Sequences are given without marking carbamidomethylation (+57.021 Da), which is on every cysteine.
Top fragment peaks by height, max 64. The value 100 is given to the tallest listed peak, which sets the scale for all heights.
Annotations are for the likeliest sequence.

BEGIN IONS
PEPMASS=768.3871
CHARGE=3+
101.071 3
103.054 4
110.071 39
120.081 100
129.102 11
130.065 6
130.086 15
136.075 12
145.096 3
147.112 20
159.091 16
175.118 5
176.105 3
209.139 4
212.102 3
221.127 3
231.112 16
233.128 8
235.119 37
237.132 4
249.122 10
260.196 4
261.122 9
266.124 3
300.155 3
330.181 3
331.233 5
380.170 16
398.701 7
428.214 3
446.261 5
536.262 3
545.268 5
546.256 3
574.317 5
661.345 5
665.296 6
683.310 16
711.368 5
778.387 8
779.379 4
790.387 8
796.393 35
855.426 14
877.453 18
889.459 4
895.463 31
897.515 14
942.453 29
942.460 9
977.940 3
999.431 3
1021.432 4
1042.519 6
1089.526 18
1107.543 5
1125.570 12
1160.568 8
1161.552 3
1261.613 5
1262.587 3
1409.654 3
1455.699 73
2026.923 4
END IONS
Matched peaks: 101.071 [imm. Q], 110.071 [imm. H], 120.081 [imm. F], 129.102 [y1-H2O], 130.086 [y1-NH3], 136.075 [imm. Y], 147.112 [y1], 221.127 [int. FT-CO], 231.112 [int. FT-H2O], 233.128 [int. PY-CO], 235.119 [b2], 249.122 [int. FT], 260.196 [y2], 261.122 [int. PY], 266.124 [int. HQ], 300.155 [int. GEL], 331.233 [y3], 380.170 [b3-H2O], 398.701 [b7(2+)], 428.214 [y8(2+)], 446.261 [y4], 536.262 [b5-H2O], 545.268 [y10(2+)], 546.256 [int. PYVGE], 574.317 [y5], 665.296 [b6-H2O], 683.310 [b6], 711.368 [y6], 778.387 [b7-H2O], 796.393 [b7], 855.426 [y8], 877.453 [b8-H2O], 895.463 [b8], 942.460 [y9], 977.940 [b18-H2O(2+)], 1042.519 [b9], 1089.526 [y10], 1125.570 [b10-H2O], 1160.568 [y11], 1261.613 [y12], 2026.923 [b19-NH3]
Candidate: HPYVGELVFTAFSGSHQDAIK
Match confidence: 99%
Lower-ranked matches: n/a
PTMs: none; Elemental formula: C106H155N27O31; Calculated mass: 2302.1382 Da; Error: +0.5 ppm; Share of listed intensity explained: 72%; Backbone bonds with an ion: 15 of 20; Measured neutral mass: 2302.139 Da; Residues the ladder does not order: H1-P2, Y3-E6, G14-S15

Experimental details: The peptides result from digestion with trypsin. The instrument used was Q Exactive. Fragments with a clear isotope pattern were recalculated as singly charged ions.